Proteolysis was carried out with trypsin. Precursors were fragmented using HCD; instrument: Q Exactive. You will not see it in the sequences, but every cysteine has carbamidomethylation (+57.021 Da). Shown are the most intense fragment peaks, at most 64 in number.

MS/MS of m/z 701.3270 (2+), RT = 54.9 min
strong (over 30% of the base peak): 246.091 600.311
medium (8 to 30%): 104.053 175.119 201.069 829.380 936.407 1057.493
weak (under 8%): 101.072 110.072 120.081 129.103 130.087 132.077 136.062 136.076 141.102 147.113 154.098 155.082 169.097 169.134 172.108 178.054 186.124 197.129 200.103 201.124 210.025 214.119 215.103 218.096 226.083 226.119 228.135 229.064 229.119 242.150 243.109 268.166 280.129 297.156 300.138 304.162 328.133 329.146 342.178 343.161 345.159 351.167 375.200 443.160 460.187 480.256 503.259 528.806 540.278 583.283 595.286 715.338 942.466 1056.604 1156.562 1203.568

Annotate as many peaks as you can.
175.119: y1, 304.162: y2, 375.200: y3, 503.259: y5, 600.311: y6, 715.338: y7, 829.380: y8, 942.466: y9, 1057.493: y10, 1156.562: y11, 246.091: b2, 345.159: b3, 460.187: b4, 583.283: y6-NH3, 229.064: b2-NH3, 328.133: b3-NH3, 443.160: b4-NH3, 218.096: a2, 155.082: int PG, 186.124: int NV-CO, 200.103: int GAA, 201.124: int DI-CO, 214.119: int NV, 215.103: int VD, 226.119: int PGA, 228.135: int IN, 229.119: int DI, 297.156: int PGAA, 329.146: int NVD, 343.161: int DIN, 104.053: immonium M

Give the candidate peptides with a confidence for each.
MNVDINDPGAAER
Reliability: firm
Other candidates: none found

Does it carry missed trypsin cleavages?
None were missed.

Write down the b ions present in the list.
b2, b3 and b4.

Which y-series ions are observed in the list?
y1, y2, y3, y5, y6, y7, y8, y9, y10 and y11.